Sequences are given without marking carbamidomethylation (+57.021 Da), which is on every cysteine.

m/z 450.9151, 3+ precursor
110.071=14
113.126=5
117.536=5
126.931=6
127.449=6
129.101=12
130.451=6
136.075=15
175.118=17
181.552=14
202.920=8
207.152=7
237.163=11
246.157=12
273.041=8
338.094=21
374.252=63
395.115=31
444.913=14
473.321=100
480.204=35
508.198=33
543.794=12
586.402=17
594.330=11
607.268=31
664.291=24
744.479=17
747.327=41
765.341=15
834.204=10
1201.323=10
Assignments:
y1 175.118
y2 246.157
y3 374.252
y4 473.321
y4²⁺ 237.163
y5 586.402
b6 765.341
b6-H2O 747.327
p-H2O³⁺ 444.913
imm(Y) 136.075
Assignment: TYLEEELVKAR
Probability: 0.95
Modifications: none; Mass error: +3.2 ppm; Backbone bonds with an ion: 5 of 10; Species: Homo sapiens; Precursor neutral mass: 1349.723 Da

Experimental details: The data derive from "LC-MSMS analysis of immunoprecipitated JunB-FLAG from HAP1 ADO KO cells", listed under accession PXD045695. Species: Homo sapiens. The study asks whether N-terminal cysteine proteins are acetylated by NatA or oxidised by the oxygen-sensing enzyme ADO. Here, FLAG-tagged JunB was immunoprecipitated from ADO knockout HAP1 cells treated with control siRNA or siRNA against NAA10 or NAA20, with two biological replicates each. The JunB N-terminal acetylation status was then determined by LC-MS/MS. The sample: strain: HAP1; material: cells; genotype: ADO knockout, transfected with JUNB-FLAG plasmid; health: chronic myelogenous leukemia derived cell line; treatment: non-targeting control siRNA; dose: 25 nM siRNA; medium: IMDM; extract: JUNB-FLAG immunoprecipitation (Flag-Trap), Arg-C digest. Acquired on Orbitrap Eclipse with HCD.